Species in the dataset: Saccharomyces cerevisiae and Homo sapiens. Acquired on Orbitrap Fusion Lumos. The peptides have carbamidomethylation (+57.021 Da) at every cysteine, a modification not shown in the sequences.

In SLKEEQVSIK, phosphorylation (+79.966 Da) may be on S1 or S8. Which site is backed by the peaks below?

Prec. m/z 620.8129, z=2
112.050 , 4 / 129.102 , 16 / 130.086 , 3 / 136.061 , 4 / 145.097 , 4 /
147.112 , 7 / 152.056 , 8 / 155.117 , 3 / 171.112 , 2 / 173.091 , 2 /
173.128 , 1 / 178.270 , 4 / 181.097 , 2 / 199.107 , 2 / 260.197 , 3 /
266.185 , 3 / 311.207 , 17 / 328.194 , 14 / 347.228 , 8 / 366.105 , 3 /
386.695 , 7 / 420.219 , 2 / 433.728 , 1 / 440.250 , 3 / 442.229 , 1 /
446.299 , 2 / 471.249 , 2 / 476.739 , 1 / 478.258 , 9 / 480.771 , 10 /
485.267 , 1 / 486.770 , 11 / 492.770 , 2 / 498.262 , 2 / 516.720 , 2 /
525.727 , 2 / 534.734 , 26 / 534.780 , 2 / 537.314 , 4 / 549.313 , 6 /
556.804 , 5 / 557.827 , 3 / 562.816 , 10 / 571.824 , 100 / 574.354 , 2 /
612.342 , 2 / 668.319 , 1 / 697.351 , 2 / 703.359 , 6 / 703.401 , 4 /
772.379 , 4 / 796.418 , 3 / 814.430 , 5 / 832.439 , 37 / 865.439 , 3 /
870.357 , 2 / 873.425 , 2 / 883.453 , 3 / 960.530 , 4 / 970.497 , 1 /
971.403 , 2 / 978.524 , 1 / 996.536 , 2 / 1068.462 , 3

Result: site S1, S[+79.9663]LKEEQVSIK. Compatible with y3 at 347.228, y8++ at 480.771 and y7 at 832.439: S1. Not compatible: S8.

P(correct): 0.99
Fragment matches: y1 147.112 | y2 260.197 | y3 347.228 | y4 446.299 | y5 574.354 | y6 703.401 | y7 832.439 | y8 960.530 | y8++ 480.771 | y9++ 537.314 | y1-H2O 129.102 | y1-NH3 130.086 | y7-H2O 814.430 | b3-H3PO4 311.207 | b4-H3PO4 440.250 | b6-H3PO4 697.351 | b7-H3PO4 796.418 | b8-H3PO4 883.453 | b8-H3PO4++ 442.229 | b9-H3PO4 996.536 | parent-H3PO4++ 571.824